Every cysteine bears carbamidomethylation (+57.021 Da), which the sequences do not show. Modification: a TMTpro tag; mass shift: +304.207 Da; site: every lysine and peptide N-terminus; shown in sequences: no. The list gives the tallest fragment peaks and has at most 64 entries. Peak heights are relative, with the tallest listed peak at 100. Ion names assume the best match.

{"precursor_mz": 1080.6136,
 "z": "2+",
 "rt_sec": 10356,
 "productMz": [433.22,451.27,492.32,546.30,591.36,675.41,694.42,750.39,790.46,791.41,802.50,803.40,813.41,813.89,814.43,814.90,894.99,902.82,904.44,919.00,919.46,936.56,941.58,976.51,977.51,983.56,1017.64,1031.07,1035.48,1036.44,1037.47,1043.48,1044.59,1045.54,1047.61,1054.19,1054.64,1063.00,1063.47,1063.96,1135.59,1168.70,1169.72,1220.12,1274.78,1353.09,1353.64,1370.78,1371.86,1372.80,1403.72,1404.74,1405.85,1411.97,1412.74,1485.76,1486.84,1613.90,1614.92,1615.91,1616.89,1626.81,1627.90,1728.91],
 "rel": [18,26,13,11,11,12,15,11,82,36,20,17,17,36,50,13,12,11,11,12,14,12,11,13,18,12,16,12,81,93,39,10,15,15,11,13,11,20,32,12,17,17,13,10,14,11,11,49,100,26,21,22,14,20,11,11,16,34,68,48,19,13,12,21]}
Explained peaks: 750.39 y6, 976.51 y8 +LI, 1370.78 y12, 1485.76 y13 +D, 1614.92 y14 +E, 433.22 b1 +Q, 546.30 b2 +I, 675.41 b3 +E, 790.46 b4 +D, 983.56 b6-NH3, 1054.64 b7-NH3, 1043.48 a7, 791.41 b4 isotope, 1615.91 y14 isotope
Candidates, best first:
#1 QIEDPLAILILFDEAR (90%)
PTMs: only the fixed ones | Molecular formula: C93[13C]7H163N21[15N]2O29 | Error: -1.7 ppm | Explained intensity: 26% | Protein match: Krev interaction trapped protein 1 (KRIT1, O00522) | Measured neutral mass: 2159.213 Da | Order taken from the database: P5-I8, L11-R16

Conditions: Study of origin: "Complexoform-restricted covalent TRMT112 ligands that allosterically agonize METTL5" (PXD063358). The specimen is from Homo sapiens. Ramos cells treated with competitors (50 µM, 3 h) then alkyne probes (10 µM, 1 h); lysate click-conjugated to biotin-azide, streptavidin-enriched, on-bead trypsin digest, TMT labelled, fractionated; C18 nanoLC, Orbitrap MS3-based TMT quantification. Recorded for this sample: strain: Ramos; material: cells; extract: streptavidin enrichment of probe-labelled proteins (protein-directed ABPP); method: TMT multiplex, MS3, Orbitrap; multiplexed conditions: DMSO or competitors FWG-1A, FWG-1B, FWG-2A, FWG-2B (50 µM, 3 h) followed by alkyne probes FWG-3A, FWG-3B, FWG-4A, FWG-4B (10 µM, 1 h); fraction: 07. The protease used was trypsin. Precursor fragmentation: CID. Fragment tolerance: 0.5 m/z.